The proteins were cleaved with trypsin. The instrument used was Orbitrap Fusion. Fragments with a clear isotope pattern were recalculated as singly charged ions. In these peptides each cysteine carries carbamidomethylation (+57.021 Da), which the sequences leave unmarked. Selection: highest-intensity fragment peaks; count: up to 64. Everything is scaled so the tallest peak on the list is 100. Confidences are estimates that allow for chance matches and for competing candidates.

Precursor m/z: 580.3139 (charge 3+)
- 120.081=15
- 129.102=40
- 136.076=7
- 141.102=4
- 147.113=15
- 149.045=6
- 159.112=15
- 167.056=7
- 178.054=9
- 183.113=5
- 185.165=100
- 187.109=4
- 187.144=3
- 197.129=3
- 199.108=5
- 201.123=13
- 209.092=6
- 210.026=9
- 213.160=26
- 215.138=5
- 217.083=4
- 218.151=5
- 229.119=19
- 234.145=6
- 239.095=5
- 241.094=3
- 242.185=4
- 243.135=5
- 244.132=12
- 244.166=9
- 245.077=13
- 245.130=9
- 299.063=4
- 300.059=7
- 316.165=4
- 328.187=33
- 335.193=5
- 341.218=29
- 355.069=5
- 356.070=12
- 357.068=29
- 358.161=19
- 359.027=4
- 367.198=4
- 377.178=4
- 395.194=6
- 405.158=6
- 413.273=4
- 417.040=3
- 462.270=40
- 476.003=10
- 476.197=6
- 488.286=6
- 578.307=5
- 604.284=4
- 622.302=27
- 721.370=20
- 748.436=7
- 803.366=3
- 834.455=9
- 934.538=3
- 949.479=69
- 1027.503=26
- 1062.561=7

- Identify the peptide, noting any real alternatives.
  #1 IDELIKPVFDAYTSK [0.99]

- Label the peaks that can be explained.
  129.102: y1-H2O+
1027.503: y9+
358.161: b3+
229.119: b2+
120.081: immonium F
147.113: y1+
201.123: a2+
136.076: immonium Y
234.145: y2+
578.307: y10++
335.193: y3+

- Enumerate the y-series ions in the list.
  y1, y2, y3, y9 and y10.

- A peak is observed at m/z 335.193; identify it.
  m/z 335.193 is labelled y3+, which refers to the last 3 residues (TSK), charge 1+.

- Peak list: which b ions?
  b2 and b3.

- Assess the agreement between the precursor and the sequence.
  With a calculated m/z of 580.3136, the error comes to +0.6 ppm.